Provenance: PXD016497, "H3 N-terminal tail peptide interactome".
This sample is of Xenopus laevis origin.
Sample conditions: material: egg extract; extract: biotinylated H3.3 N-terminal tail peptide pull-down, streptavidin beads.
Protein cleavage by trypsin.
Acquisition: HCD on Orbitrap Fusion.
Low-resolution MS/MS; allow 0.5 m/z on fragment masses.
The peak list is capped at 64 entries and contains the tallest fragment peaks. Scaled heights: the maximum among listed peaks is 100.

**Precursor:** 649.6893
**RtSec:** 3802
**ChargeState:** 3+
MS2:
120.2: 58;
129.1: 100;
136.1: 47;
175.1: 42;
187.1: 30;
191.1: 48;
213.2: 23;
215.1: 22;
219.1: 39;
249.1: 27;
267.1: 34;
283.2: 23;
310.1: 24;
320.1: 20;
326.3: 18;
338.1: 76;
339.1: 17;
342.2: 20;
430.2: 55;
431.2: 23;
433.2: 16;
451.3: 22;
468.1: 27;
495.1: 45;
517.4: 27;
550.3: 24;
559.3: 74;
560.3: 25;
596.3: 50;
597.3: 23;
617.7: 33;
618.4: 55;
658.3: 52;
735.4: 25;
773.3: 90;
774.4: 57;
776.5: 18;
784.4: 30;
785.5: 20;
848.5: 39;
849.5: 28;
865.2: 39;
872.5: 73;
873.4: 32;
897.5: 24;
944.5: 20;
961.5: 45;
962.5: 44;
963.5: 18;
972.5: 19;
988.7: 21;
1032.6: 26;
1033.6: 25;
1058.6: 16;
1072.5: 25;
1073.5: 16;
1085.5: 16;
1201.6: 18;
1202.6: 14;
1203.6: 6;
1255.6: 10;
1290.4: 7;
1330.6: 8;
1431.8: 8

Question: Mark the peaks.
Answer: 120.2 is immonium F, 175.1 is y1, 187.1 is y3^2, 191.1 is a2, 219.1 is b2, 430.2 is y4, 559.3 is y5, 560.3 is y5 M+1, 618.4 is b6, 658.3 is y6, 773.3 is y7, 774.4 is y7 M+1, 865.2 is y16^2, 872.5 is y8, 873.4 is y8 M+1, 944.5 is b9-H2O, 1072.5 is y10, 1073.5 is y10 M+1, 1201.6 is y11, 1202.6 is y11 M+1

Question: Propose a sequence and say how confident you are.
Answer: FAANITKESIVDVEGVVR
Reliability: 99%

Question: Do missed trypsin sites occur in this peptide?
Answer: After K7; 1 in total.

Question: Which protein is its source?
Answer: Aspartate--tRNA ligase, cytoplasmic (dars1.L, A0A8J0TR49), residues 136 to 153 (shared; other genes: 2).